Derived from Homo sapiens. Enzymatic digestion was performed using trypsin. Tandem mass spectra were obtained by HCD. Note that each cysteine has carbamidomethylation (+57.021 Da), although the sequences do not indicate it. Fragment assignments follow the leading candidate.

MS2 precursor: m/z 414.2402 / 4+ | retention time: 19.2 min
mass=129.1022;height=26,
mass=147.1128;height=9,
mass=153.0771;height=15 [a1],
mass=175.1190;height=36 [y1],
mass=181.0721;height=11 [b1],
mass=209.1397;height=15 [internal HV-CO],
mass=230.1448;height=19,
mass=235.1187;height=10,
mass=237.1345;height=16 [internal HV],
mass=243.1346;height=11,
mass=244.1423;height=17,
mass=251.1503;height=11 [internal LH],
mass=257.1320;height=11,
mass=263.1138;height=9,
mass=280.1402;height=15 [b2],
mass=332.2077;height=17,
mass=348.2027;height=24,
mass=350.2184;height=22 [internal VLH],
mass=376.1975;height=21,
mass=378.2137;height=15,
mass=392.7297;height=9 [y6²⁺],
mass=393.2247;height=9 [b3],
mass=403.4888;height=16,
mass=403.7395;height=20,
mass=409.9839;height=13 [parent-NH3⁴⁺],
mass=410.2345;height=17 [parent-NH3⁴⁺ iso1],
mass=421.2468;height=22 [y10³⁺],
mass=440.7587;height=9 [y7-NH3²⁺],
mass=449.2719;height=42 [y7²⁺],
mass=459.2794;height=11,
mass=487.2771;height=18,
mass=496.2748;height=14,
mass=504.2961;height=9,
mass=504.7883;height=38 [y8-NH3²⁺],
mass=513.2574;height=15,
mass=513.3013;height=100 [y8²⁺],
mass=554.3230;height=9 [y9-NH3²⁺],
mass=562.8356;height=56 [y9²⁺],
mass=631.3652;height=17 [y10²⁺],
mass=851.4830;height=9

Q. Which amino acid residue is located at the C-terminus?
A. Arginine, R.

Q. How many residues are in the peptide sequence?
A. Number of residues: 13.

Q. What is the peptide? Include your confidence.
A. [Carbamyl]-HVLHVQLNRPNKR - 99%

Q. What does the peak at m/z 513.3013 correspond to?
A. m/z 513.3013 corresponds to y8²⁺, i.e. the last 8 residues (QLNRPNKR), charge 2+.

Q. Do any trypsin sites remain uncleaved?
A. 1 missed: after K12.